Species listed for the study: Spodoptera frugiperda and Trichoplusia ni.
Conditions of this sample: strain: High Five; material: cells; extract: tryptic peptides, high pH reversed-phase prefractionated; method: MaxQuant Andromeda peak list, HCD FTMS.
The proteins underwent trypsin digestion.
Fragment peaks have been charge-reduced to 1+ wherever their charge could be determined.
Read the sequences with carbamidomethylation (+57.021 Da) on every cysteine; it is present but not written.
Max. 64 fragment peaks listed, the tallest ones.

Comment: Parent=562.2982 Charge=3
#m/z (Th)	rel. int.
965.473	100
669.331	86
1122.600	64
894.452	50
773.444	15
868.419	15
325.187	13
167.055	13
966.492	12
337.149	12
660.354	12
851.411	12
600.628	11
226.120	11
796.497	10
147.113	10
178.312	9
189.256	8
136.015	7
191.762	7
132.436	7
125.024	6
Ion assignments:
y1 +K: 147.113
y6: 669.331
y8 +PQ: 894.452
b2 +QP: 226.120
b3-NH3: 337.149
b6-H2O: 660.354
b7-H2O: 773.444
int QPV: 325.187
Candidates, best first:
1. QPQPVQLPQPSHNSK: very likely
Mods: none | Precursor mass error: +2.1 ppm | Share of listed intensity explained: 43% | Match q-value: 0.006 | Organism: Trichoplusia ni | Measured neutral mass: 1683.873 Da